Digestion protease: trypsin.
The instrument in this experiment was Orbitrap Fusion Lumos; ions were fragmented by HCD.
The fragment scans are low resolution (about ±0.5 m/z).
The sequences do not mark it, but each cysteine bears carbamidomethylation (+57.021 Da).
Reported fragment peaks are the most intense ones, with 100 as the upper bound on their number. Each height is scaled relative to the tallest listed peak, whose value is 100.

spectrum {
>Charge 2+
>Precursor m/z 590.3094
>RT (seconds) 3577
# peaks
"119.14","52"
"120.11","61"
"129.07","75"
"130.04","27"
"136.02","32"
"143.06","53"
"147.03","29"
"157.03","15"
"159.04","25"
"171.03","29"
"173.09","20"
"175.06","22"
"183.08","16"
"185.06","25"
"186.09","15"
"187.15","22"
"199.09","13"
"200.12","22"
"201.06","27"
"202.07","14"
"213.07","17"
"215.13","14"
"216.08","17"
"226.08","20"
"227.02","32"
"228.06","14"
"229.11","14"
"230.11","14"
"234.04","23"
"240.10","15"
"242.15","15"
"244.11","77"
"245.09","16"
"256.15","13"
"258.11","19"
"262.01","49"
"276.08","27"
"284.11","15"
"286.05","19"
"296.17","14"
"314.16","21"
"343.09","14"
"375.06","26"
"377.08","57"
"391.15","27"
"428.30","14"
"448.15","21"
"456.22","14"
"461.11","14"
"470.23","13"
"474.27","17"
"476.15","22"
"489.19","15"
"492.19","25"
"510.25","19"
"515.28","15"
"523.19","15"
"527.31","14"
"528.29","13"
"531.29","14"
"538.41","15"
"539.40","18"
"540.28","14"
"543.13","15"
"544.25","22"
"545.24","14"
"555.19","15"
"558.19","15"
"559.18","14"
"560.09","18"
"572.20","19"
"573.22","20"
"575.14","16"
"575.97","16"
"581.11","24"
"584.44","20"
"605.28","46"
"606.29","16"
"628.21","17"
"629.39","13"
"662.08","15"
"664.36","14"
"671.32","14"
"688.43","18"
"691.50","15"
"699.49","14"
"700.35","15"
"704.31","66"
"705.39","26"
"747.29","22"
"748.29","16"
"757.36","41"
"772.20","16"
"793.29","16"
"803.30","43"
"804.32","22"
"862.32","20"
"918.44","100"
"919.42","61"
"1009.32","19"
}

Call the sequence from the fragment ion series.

Given a precursor m/z of 590.3094 and a charge of 2+, the neutral mass equals 1178.604 Da.

Series: y; read from: C-terminus; start: water plus a proton (19.018):
y1 147.03: +128.01 = K/Q
y2 244.11: +97.08 = P
y3 391.15: +147.04 = F
y4 492.19: +101.04 = T
y5 605.28: +113.09 = L/I
y6 704.31: +99.03 = V
y7 803.30: +98.99 = V
y8 918.44: +115.14 = D
From the final y ion to the whole peptide (MH+): 261.17 = a gap, perhaps C(+57.02) + T, or F + N, or M(+15.99) + N

We read the b series from the N-terminus, starting from a proton (1.007):
b2 262.01: +261.00 = a gap, perhaps C(+57.02) + T, or F + N, or M(+15.99) + N
b3 377.08: +115.07 = D
b4 476.15: +99.07 = V
b5 575.14: +98.99 = V

The steps fix [261.00]DVVLTFP(K/Q), where a mass stands for residues that they leave open. Any L could be I.

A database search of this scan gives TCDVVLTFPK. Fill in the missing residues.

261.00 = TC[Carbamidomethyl] (calculated 261.078)
Calculated mass 1178.601 Da; observed 1178.604 Da.

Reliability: almost certain, 99%
Fragment ions:
y(1): 147.03
y(2): 244.11
y(3): 391.15
y(4): 492.19
y(5): 605.28
y(6): 704.31
y(7): 803.30
y(8): 918.44
b(2): 262.01
b(3): 377.08
b(4): 476.15
b(5): 575.14
y(1)-H2O: 129.07
y(2)-H2O: 226.08
y(2)-NH3: 227.02
a(2): 234.04
a(4): 448.15
F immonium: 120.11
y(5) iso1: 606.29
y(6) iso1: 705.39
y(7) iso1: 804.32
y(8) iso1: 919.42